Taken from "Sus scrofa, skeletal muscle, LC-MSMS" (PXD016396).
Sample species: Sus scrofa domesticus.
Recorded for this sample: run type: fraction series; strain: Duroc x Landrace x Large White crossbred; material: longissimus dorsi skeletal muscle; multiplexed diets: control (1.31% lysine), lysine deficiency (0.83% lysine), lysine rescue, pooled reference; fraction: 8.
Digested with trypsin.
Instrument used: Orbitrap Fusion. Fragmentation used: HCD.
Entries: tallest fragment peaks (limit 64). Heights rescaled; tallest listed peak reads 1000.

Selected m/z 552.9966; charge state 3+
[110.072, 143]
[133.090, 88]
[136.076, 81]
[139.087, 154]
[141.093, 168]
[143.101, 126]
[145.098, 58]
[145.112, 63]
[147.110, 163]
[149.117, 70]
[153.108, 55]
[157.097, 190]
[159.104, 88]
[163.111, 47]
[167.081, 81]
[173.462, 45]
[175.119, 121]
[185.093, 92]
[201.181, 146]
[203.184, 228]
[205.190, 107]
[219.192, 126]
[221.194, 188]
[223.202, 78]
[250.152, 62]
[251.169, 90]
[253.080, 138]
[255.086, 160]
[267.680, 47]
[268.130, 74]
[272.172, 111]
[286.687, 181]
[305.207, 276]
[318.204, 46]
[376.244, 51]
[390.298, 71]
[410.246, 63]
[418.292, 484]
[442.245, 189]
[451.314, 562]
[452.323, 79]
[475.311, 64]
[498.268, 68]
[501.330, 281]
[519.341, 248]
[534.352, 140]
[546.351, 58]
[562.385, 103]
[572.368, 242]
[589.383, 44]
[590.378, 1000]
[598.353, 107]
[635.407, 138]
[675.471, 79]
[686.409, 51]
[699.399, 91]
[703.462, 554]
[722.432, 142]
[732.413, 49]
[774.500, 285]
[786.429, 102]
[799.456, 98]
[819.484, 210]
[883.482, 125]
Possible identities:
1. [iTRAQ8plex]-ITALAPSTM[Oxidation]K[iTRAQ8plex] (moderate, 65%)
2. [iTRAQ8plex]-LTALAPSTM[Oxidation]K[iTRAQ8plex] (very low, 35%)
The sequence fits with Ile and with Leu.
Observed mass: 1655.968 Da
Assignments (first sequence): 590.378 is b3; 451.314 is y1; 703.462 is b4; 418.292 is b1; 774.500 is b5; 501.330 is b2-H2O; 519.341 is b2; 572.368 is b3-H2O; 819.484 is y5-CH4SO; 157.097 is internal-PS-CO; 442.245 is y5++; 722.432 is y4-CH4SO; 534.352 is y2-CH4SO; 883.482 is y5; 598.353 is y2; 562.385 is a3; 786.429 is y4; 185.093 is internal-PS; 699.399 is y3; 167.081 is internal-PS-H2O; 675.471 is a4; 390.298 is a1; 410.246 is y5-CH4SO++